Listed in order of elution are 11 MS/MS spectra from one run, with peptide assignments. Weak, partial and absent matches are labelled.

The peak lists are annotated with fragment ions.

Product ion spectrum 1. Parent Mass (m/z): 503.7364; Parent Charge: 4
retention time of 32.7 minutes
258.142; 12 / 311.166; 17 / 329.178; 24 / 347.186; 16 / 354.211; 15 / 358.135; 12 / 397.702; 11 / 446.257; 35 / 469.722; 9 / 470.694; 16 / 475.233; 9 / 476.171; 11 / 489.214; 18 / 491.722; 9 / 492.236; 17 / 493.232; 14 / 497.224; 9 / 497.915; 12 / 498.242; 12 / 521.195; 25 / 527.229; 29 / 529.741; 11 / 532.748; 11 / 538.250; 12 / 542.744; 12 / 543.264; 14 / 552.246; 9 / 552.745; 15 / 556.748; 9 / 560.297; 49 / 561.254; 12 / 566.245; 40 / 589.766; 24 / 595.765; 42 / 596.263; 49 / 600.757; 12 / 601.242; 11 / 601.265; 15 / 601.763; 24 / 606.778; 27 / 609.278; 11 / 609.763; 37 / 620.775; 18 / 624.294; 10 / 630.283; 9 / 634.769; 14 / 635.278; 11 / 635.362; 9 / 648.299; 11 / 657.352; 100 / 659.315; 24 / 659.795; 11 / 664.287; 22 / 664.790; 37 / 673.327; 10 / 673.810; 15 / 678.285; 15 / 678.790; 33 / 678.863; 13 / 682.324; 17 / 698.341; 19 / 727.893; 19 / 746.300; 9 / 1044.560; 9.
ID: none found
Measured neutral mass: 2010.916 Da

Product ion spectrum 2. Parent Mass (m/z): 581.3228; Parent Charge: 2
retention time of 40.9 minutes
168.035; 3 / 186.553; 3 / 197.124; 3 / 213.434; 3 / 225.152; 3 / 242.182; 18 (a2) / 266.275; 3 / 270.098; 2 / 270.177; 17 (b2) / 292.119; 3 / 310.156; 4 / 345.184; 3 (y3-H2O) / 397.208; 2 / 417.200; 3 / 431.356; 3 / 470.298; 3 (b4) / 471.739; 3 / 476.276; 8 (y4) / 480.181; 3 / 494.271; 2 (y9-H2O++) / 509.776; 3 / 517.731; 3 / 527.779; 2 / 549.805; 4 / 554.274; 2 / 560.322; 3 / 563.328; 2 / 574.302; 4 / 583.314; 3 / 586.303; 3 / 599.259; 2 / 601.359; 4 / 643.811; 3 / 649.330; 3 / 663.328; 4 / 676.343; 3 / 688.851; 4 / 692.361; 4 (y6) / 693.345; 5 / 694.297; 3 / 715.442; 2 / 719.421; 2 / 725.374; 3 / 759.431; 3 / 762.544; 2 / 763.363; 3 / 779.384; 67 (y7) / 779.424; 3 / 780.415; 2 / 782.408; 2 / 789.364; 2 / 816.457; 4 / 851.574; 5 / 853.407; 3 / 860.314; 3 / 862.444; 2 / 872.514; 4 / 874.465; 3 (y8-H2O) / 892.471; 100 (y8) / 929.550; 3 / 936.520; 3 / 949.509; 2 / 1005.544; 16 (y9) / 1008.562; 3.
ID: [Carbamidomethyl]-VLISTDLTSR
Probability correct: 85%
Mass error: -7.8 ppm; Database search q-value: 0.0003; Protein match: Probable ATP-dependent RNA helicase DDX20 (DDX20, Q9UHI6); Measured neutral mass: 1160.631 Da

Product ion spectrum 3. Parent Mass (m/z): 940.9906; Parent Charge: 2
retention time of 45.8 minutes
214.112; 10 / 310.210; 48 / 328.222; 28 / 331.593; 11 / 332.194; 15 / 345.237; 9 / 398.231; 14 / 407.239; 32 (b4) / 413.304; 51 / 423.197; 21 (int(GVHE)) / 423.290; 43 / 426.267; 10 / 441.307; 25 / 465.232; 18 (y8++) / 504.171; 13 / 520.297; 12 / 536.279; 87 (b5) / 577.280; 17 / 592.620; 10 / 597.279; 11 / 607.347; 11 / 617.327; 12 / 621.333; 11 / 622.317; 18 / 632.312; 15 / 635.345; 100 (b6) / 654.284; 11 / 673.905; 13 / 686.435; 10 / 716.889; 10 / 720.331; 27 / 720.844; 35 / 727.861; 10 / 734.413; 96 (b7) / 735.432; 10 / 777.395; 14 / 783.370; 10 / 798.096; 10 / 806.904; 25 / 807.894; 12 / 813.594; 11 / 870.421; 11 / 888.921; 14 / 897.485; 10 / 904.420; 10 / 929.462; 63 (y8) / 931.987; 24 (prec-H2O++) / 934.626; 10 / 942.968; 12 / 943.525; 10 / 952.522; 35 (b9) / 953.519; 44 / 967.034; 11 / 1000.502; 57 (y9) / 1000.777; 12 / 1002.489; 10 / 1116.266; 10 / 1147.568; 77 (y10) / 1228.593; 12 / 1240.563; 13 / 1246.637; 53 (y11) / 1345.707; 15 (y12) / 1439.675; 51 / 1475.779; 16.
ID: LGVHEVVFAPVTEEQAR
Probability correct: 90%
Mass error: -6.7 ppm; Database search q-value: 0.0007; Protein match: Gastric inhibitory polypeptide receptor (GIPR, P48546); Measured neutral mass: 1879.967 Da

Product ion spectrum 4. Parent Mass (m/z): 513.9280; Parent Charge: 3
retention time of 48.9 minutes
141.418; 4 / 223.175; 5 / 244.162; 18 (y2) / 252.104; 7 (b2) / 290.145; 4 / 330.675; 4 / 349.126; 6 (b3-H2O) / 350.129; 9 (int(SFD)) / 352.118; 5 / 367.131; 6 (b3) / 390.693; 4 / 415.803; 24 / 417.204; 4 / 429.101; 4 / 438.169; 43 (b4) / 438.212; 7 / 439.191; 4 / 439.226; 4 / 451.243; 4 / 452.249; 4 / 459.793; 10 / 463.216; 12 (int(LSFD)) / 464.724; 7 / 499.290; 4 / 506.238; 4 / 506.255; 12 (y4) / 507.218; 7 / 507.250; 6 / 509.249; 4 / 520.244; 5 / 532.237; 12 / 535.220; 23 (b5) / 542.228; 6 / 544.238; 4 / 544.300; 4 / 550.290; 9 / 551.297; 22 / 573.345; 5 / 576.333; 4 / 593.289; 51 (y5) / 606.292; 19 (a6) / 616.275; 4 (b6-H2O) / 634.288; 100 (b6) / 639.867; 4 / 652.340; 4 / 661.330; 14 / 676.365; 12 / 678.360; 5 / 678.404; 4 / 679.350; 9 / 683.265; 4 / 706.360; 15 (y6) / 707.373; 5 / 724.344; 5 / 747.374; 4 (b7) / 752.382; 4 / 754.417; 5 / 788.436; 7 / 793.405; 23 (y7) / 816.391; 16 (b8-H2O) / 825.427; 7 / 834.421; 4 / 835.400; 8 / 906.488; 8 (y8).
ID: [Carbamidomethyl]-GHDAPVLSLSFDPK
Probability correct: 65%
Runners-up: GH[Carbamidomethyl]DAPVLSLSFDPK (10%)
Measured neutral mass: 1538.762 Da

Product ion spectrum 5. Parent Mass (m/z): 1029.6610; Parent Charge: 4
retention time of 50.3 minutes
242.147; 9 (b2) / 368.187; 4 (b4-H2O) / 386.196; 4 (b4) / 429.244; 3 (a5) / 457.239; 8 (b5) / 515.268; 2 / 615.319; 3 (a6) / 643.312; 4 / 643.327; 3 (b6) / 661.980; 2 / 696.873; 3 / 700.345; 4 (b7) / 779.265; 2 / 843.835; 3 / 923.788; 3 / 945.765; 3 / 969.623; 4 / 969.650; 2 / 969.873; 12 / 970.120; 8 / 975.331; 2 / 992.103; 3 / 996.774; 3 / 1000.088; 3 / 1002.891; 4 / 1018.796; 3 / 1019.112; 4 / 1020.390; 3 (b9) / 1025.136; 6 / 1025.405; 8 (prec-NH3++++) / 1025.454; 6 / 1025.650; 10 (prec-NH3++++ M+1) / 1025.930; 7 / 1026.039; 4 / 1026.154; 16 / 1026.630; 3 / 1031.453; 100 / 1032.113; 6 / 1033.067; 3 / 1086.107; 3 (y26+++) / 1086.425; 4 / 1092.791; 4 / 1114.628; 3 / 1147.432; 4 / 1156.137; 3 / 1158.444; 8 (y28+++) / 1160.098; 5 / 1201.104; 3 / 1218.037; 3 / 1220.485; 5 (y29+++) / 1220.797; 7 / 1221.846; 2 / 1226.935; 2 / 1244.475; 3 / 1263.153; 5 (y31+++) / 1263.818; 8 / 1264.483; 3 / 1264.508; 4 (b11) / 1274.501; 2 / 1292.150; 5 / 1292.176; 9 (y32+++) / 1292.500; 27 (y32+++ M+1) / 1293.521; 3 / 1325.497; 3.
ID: LQSGAWGC[Carbamidomethyl]C[Carbamidomethyl]PFTQAVC[Carbamidomethyl]C[Carbamidomethyl]EDH[Carbamidomethyl]IHC[Carbamidomethyl]C[Carbamidomethyl]PAGFTC[Carbamidomethyl]DTQK
Probability correct: 15%
Runners-up: LQSGAWGC[Carbamidomethyl]C[Carbamidomethyl]PFTQAVC[Carbamidomethyl]C[Carbamidomethyl]EDHIH[Carbamidomethyl]C[Carbamidomethyl]C[Carbamidomethyl]PAGFTC[Carbamidomethyl]DTQK (15%)
Measured neutral mass: 4114.615 Da

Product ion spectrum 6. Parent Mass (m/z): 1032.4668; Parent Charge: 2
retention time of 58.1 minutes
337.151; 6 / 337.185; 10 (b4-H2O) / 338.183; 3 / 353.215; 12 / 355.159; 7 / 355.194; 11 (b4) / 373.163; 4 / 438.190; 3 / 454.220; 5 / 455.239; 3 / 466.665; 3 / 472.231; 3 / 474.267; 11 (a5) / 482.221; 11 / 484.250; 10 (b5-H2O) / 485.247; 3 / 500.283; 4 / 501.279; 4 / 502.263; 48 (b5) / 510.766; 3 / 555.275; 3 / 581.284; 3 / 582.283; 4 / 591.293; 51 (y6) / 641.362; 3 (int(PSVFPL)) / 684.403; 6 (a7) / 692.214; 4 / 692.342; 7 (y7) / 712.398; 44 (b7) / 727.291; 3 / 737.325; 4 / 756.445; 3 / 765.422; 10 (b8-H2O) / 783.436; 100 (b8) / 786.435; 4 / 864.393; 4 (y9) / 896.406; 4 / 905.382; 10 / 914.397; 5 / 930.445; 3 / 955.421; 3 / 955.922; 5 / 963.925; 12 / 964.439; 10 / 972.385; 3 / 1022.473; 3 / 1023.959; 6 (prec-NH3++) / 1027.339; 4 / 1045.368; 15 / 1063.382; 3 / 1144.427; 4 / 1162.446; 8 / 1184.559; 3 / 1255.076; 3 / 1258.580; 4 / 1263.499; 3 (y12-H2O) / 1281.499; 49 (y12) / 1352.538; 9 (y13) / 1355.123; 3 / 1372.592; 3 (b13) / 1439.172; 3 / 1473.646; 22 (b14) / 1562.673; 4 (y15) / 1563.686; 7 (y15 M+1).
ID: APSVFPLAPC[Carbamidomethyl]C[Carbamidomethyl]GDTPSSTVT
Probability correct: 90%
Mass error: -7.2 ppm; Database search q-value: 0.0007; Measured neutral mass: 2062.919 Da

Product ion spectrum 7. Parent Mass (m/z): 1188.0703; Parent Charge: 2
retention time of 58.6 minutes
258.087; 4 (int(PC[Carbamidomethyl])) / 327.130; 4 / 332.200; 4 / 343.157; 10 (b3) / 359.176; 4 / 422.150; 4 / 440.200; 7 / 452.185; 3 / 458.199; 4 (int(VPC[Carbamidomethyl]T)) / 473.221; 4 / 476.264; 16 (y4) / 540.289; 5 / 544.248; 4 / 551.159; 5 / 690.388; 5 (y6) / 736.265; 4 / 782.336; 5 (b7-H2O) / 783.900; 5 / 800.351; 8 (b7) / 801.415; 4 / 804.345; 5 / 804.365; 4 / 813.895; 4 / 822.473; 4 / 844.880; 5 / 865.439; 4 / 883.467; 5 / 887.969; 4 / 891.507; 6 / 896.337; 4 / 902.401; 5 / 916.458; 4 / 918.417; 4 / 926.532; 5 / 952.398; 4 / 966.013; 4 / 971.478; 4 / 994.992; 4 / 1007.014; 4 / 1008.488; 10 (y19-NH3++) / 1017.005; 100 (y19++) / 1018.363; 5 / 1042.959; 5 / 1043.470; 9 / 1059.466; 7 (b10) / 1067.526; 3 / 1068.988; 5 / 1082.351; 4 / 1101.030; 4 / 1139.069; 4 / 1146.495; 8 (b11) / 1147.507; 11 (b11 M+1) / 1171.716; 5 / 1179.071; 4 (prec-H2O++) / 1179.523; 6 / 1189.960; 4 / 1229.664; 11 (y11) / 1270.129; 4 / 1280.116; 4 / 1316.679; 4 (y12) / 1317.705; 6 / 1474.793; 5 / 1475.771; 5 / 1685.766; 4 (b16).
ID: [Carbamidomethyl]-GEVPC[Carbamidomethyl]TVTSASPLEEATLSELK
Probability correct: 40%
Measured neutral mass: 2374.126 Da

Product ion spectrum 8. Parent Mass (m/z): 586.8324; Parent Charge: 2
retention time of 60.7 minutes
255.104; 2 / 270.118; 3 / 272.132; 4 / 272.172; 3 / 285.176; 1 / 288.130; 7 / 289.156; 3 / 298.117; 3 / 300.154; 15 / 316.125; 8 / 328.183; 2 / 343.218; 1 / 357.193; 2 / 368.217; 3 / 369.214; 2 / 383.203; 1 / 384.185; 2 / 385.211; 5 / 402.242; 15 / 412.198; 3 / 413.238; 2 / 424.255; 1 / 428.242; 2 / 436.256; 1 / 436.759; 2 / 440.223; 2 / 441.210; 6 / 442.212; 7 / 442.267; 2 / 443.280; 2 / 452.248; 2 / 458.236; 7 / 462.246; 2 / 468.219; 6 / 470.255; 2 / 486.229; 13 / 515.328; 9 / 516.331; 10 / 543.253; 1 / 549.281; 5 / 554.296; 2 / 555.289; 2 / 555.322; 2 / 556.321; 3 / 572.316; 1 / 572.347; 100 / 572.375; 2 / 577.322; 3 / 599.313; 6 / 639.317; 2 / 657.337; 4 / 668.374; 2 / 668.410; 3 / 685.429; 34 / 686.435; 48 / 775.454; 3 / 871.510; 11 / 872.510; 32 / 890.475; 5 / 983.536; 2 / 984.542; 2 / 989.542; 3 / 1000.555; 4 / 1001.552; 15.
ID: unidentified
Measured neutral mass: 1171.650 Da

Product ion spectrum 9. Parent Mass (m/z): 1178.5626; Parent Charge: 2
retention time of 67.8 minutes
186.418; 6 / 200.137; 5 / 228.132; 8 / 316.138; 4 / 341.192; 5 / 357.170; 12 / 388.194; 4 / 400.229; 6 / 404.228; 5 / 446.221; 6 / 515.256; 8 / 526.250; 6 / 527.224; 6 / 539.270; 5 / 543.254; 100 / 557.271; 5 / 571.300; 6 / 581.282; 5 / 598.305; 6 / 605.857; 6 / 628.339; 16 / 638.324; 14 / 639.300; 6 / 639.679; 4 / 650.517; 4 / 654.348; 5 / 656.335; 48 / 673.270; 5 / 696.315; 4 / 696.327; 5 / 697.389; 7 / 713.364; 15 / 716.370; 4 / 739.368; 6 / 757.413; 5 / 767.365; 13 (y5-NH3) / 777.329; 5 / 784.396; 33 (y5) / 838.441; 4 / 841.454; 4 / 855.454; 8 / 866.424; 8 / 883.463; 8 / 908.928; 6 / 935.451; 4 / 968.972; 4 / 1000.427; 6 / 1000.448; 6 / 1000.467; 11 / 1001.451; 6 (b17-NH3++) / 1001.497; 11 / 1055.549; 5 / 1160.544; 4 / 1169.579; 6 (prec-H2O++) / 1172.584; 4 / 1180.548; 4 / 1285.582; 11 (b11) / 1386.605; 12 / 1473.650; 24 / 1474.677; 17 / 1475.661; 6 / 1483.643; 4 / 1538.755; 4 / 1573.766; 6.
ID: HKSNITFNNNDTVSFLE[Carbamidomethyl]YR
Probability correct: 30%
Runners-up: [Carbamidomethyl]-HKSNITFNNNDTVSFLEYR (5%)
Measured neutral mass: 2355.111 Da

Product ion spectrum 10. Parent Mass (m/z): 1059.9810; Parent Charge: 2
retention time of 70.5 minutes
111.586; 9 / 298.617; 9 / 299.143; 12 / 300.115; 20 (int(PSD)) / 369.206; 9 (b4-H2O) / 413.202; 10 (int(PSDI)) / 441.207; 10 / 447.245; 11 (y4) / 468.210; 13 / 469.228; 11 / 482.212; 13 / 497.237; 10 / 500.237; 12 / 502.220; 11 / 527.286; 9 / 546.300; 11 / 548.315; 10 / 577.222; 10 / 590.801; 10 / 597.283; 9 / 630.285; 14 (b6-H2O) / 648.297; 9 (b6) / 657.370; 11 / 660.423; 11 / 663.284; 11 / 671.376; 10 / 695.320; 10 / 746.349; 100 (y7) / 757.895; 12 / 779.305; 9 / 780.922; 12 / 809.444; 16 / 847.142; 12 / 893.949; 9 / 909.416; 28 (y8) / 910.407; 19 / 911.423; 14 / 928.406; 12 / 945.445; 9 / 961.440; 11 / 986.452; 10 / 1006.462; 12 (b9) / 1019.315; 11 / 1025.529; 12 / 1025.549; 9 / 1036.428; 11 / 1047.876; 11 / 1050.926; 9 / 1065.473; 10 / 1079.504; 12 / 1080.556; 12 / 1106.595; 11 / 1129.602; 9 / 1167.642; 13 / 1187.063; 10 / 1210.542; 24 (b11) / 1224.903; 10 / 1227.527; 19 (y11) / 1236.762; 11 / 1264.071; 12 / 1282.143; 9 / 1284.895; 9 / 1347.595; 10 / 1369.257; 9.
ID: SVSLTC[Carbamidomethyl]MINGFYPSDISVE
Probability correct: 90%
Mass error: -8.3 ppm; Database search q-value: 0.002; Measured neutral mass: 2117.947 Da

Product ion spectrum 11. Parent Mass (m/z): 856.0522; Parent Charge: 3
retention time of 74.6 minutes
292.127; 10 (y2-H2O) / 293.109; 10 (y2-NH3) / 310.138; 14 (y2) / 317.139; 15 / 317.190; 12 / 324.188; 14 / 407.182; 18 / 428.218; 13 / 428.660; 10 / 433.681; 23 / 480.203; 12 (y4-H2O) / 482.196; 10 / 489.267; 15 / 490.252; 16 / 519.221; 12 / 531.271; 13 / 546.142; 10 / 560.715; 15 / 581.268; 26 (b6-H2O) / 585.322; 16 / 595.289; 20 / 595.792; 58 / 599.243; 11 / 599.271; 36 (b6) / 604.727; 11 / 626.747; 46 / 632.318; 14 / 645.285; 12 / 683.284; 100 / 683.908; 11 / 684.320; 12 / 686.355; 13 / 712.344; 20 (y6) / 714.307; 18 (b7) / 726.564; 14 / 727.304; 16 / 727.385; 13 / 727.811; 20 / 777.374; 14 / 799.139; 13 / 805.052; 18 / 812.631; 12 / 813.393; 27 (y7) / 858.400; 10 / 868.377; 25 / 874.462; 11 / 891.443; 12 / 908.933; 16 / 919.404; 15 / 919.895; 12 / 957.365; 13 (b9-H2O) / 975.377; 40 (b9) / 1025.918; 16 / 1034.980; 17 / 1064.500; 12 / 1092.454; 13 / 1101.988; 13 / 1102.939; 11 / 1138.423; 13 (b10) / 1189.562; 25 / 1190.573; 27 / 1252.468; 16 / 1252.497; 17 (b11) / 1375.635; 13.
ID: TPQNSADC[Carbamidomethyl]TYNLSSTLTLTSTQY
Probability correct: 90%
Mass error: -7.5 ppm; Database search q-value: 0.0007; Measured neutral mass: 2565.135 Da

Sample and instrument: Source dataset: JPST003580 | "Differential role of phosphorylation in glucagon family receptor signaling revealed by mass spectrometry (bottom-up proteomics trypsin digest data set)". Species sampled: Homo sapiens. Conditions of this sample: strain: FreeStyle 293-F; material: cells; treatment: vehicle (DMSO); time: 10 min. Proteins were cut into peptides with trypsin.